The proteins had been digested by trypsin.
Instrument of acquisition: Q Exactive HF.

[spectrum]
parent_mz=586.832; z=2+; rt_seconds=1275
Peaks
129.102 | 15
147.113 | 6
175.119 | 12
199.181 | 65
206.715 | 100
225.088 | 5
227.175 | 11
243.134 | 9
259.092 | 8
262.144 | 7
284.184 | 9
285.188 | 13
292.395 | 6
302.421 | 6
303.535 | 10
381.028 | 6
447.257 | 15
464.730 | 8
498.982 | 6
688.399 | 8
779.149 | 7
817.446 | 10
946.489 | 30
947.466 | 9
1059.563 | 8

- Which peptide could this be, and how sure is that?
  ILEELQGKDK
Reliability: 99%

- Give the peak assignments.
  y1-H2O (129.102), y1 (147.113), a2 (199.181), b2 (227.175), internal LE (243.134), internal EE (259.092), y2 (262.144), y4 (447.257), y6 (688.399), y7 (817.446), y8 (946.489), y9 (1059.563)

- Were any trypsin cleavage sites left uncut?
  1 found, after K8.

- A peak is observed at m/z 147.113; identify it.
  The annotation at m/z 147.113 is y1, which stands for the last residue (K), charge 1+.

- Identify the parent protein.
  DUF655 domain-containing protein (PFDSM3638_09365, A0A5C0XXH2), residues 183 to 192.

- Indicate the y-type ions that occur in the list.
  y1, y2, y4, y6, y7, y8 and y9.